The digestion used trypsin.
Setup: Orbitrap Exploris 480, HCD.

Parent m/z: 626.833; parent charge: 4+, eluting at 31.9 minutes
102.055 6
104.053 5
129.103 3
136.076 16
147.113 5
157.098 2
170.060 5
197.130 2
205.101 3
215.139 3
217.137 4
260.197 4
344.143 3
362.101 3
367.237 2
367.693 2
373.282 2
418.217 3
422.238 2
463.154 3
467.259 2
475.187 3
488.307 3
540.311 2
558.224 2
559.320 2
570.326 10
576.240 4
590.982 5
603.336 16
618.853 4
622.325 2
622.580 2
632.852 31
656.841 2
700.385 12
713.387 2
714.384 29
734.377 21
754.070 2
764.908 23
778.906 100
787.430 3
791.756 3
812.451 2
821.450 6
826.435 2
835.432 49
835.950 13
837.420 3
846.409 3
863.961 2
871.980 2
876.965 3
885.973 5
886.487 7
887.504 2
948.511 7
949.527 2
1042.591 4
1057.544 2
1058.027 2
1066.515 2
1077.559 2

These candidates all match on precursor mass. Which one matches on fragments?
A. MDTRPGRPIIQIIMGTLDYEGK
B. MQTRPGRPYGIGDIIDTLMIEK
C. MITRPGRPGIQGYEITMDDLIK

C, MITRPGRPGIQGYEITMDDLIK.

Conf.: 0.99
Ion assignments: 778.906 is b14²⁺ | 835.432 is y7 | 632.852 is b12²⁺ | 714.384 is b13²⁺ | 734.377 is y6 | 603.336 is y5 | 136.076 is Y immonium | 948.511 is y8 | 102.055 is E immonium | 104.053 is M immonium | 147.113 is y1 | 885.973 is b16²⁺ | 590.982 is b16³⁺ | 217.137 is a2 | 260.197 is y2 | 488.307 is y4 | 129.103 is y1-H2O | 418.217 is y7²⁺ | 344.143 is int DDL | 876.965 is b16-H2O²⁺ | 791.756 is y21³⁺ | 362.101 is int MDD | 475.187 is int MDDL | 215.139 is int IT | 463.154 is int TMDD | 373.282 is y3 | 422.238 is b12³⁺ | 622.325 is parent-H2O⁴⁺ | 540.311 is b10²⁺ | 754.070 is y20³⁺ | 1066.515 is b19²⁺ | 197.130 is int IT-H2O | 622.580 is parent-NH3⁴⁺ | 826.435 is b15-H2O²⁺ | 1077.559 is y9 | 367.693 is y6²⁺ | 812.451 is b7
Probably mixed in: LPGVVDIAGNLGK (2+), giving 367.237 is b4 | 559.320 is y6 | 787.430 is y8 | 1042.591 is y11